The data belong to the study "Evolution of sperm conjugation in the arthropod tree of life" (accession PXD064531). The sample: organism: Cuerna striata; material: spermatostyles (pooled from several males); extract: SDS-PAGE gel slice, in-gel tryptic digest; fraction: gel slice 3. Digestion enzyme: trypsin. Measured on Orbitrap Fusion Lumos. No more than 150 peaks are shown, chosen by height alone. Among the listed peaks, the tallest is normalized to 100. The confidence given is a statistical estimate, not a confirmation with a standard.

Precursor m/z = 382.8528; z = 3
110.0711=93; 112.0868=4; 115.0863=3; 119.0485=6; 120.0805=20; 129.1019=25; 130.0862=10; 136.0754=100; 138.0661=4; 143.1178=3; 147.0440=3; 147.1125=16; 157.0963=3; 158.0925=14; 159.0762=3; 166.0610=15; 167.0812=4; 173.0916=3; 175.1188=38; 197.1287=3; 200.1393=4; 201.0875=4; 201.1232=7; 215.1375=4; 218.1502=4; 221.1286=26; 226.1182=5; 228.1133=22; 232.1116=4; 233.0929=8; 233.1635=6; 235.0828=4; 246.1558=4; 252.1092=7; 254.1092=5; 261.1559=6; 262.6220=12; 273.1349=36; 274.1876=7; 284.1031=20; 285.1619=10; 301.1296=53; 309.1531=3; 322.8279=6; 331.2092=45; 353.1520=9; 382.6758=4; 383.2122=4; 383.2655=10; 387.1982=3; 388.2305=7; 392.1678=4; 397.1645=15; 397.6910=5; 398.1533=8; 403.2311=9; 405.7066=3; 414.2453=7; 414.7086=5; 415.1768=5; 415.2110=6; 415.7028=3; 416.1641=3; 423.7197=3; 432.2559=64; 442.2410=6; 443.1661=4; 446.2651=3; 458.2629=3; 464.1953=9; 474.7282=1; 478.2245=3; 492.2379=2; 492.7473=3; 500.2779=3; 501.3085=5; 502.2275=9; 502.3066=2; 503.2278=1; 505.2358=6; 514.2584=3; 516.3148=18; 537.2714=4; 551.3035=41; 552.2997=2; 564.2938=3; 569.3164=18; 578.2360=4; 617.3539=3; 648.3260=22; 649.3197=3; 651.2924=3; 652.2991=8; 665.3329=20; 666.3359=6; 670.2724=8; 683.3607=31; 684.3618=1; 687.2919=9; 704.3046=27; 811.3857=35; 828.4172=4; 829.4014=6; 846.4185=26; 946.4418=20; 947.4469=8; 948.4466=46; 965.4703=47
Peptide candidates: {"YHYNHTGVR": "confident, 99%"}
Chemical formula: C51H71N17O14; Calculated mass: 1145.5366 Da; Matched intensity: 52%; Backbone bonds with an ion: 7 of 8; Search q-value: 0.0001; Observed mass: 1145.537 Da; Order not fixed by the main ion series: Y1-H2
Annotated peaks: 175.12 = y1, 274.19 = y2, 331.21 = y3, 432.26 = y4, 569.32 = y5, 285.16 = y5^2+, 683.36 = y6, 846.42 = y7, 423.72 = y7^2+, 301.13 = b2, 464.20 = b3, 578.24 = b4, 158.09 = y1-NH3, 414.25 = y4-H2O, 551.30 = y5-H2O, 828.42 = y7-H2O, 829.40 = y7-NH3, 414.71 = y7-H2O^2+, 965.47 = y8-H2O, 273.13 = a2, 129.10 = internal GV-CO, 157.10 = internal GV, 159.08 = internal TG, 252.11 = internal NH, 110.07 = H immonium, 112.09 = R-NH3 immonium, 136.08 = Y immonium, 684.36 = y6 13C